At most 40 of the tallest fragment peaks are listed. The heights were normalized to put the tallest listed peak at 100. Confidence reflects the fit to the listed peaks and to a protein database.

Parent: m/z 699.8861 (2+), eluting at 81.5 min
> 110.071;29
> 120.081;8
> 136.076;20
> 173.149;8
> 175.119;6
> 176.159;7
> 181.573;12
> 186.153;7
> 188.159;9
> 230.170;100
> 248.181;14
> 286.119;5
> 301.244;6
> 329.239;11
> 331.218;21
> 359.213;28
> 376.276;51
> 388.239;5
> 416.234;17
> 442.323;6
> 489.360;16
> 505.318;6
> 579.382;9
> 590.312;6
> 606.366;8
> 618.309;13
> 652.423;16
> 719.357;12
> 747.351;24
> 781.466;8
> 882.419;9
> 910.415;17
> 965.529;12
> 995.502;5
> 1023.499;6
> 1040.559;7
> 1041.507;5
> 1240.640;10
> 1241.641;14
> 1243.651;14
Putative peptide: (tmt)-EGW(ox)EYLK(tmt)
Posterior probability: 90%
Modifications: a TMT 6/10/11-plex tag on the N-terminus, oxidation on W3 and a TMT 6/10/11-plex tag on K7 | Precursor mass error: -1.4 ppm | Explained intensity: 67% | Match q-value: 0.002 | Source protein: MICOS complex subunit MIC13 (Micos13, Q8R404) | Location: 109-115 | Precursor neutral mass: 1397.758 Da | Order taken from the database: none
Assignments: 376.276 y1 +K(tmt), 489.360 y2 +L, 652.423 y3 +Y, 781.466 y4 +E, 1040.559 y6 +GW(ox), 359.213 b1 +(tmt)-E, 416.234 b2 +G, 618.309 b3 +W(ox), 747.351 b4 +E, 910.415 b5 +Y, 1023.499 b6 +L, 965.529 y5-H2O, 331.218 a1, 388.239 a2, 590.312 a3, 719.357 a4, 882.419 a5, 995.502 a6, 136.076 Imm-Y, 230.170 intact tag

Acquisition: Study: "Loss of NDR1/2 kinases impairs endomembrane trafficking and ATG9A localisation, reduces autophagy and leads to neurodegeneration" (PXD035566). Sample: Mus musculus. Proteins were subjected to digestion with trypsin. How were the spectra acquired? On Orbitrap Eclipse, using HCD.